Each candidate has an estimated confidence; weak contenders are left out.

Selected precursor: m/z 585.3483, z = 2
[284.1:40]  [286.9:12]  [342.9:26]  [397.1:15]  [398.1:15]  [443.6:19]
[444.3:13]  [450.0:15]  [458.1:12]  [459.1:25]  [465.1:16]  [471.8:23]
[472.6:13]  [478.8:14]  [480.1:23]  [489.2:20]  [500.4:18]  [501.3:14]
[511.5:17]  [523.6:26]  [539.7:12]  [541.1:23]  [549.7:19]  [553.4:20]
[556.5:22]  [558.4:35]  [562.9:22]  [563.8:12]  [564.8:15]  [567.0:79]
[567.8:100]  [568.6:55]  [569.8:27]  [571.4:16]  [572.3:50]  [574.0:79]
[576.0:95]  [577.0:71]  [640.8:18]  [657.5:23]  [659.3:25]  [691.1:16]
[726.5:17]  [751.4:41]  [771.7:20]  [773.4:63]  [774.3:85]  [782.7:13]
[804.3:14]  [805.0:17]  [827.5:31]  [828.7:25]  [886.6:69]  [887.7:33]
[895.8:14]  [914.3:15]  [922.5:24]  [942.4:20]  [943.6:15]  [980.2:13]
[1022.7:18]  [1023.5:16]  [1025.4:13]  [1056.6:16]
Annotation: y4 = 444.3 | y5 = 558.4 | y6 = 659.3 | y7 = 773.4 | y8 = 886.6 | y9^2+ = 500.4 | y10 = 1056.6 | b3 = 284.1 | b7 = 726.5 | b9 = 922.5 | prec-18^2+ = 576.0 | y8 M+1 = 887.7
Best candidate: IGIINTNPVTK
Estimated probability: 0.99
Competing matches: n/a
Modified residues: none; Formula: C52H92N14O16; Monoisotopic mass: 1168.6816 Da; Bonds covered: 8 of 10; Measured neutral mass: 1168.682 Da; Residues the ladder does not order: P8-V9, T10-K11

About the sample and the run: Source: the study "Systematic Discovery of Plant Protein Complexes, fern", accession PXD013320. Origin (species): Ceratopteris richardii. Recorded for this sample: run type: fraction series; material: frond extract; extract: native extract, size exclusion chromatography. Proteins were proteolysed with trypsin. Measurements were performed with Orbitrap Fusion as the instrument. The fragment scans are low resolution (about ±0.5 m/z).